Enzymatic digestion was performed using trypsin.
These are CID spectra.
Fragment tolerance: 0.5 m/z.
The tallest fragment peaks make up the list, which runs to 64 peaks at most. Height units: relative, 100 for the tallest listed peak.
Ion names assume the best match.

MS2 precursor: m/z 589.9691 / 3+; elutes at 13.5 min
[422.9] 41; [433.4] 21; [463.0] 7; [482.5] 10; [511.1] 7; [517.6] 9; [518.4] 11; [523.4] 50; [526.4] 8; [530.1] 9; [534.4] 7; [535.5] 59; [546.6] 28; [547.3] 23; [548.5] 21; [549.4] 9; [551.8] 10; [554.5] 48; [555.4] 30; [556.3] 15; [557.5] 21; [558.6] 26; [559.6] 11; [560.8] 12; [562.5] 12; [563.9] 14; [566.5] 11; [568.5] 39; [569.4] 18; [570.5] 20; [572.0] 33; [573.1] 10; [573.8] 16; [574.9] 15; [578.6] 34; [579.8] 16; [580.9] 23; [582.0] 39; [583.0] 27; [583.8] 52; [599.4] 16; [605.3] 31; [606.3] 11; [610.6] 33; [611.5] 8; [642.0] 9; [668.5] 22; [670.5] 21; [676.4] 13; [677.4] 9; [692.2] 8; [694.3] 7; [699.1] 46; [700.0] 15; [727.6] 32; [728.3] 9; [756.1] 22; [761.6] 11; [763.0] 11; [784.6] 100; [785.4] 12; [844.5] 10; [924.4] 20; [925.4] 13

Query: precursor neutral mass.
A neutral mass of 1766.885 Da follows from (m/z − 1.00728) × 3.

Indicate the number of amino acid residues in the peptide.
The peptide is 19 residues long.

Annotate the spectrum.
y2 = 433.4, y4 = 605.3, y5 = 676.4, y7 = 844.5, y7²⁺ = 422.9, y10²⁺ = 535.5, y12²⁺ = 642.0, y13²⁺ = 670.5, y14²⁺ = 699.1, y15²⁺ = 727.6, y16²⁺ = 756.1, y17²⁺ = 784.6, y17³⁺ = 523.4, b12 = 924.4, b12²⁺ = 463.0, b13²⁺ = 511.1, b15²⁺ = 582.0, b16²⁺ = 610.6, b17²⁺ = 668.5, y4 M+1 = 606.3, b12 M+1 = 925.4

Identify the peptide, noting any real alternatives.
AEGGGGGGRPGAPAAGDGK[TMT6plex]
Match probability: 0.99

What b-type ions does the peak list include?
b12, b13, b15, b16 and b17.

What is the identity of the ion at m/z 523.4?
The signal at m/z 523.4 corresponds to y17³⁺, namely the last 17 residues (GGGGGGRPGAPAAGDGK), charge 3+.